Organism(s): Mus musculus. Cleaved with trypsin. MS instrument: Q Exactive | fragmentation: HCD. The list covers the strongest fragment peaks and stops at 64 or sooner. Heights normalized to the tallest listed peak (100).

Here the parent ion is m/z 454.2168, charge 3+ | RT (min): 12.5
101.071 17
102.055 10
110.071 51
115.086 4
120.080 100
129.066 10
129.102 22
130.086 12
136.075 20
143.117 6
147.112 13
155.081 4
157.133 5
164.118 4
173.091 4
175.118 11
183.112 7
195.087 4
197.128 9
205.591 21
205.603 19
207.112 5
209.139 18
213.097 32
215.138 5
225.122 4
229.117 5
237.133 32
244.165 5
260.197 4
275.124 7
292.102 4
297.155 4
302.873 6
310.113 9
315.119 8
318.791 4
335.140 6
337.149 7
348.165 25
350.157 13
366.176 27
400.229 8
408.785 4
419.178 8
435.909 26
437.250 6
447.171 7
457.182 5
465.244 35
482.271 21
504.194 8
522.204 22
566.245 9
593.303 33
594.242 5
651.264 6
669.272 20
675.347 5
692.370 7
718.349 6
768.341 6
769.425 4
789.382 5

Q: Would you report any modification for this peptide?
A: Negative.

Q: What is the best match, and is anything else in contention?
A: HVEVQVFGDHHG 0.99

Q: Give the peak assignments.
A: immonium Q = 101.071, immonium E = 102.055, immonium H = 110.071, immonium F = 120.080, y2-H2O = 195.087, a2 = 209.139, y2 = 213.097, internal VE = 229.117, b2 = 237.133, internal HH = 275.124, b5^2+ = 297.155, internal GDH = 310.113, y6^2+ = 335.140, b3-H2O = 348.165, y3 = 350.157, b3 = 366.176, a4 = 437.250, y4-H2O = 447.171, internal FGDH = 457.182, b4 = 465.244, y5-H2O = 504.194, y5 = 522.204, b5 = 593.303, y6-H2O = 651.264, y6 = 669.272, b6-NH3 = 675.347, b6 = 692.370, y7 = 768.341

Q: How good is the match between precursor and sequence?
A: Error -2.5 ppm vs. calculated m/z 454.2179.

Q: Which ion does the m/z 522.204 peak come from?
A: Assignment for m/z 522.204: y5, i.e. the last 5 residues (GDHHG), charge 1+.

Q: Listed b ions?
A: b2, b3, b4, b5 and b6.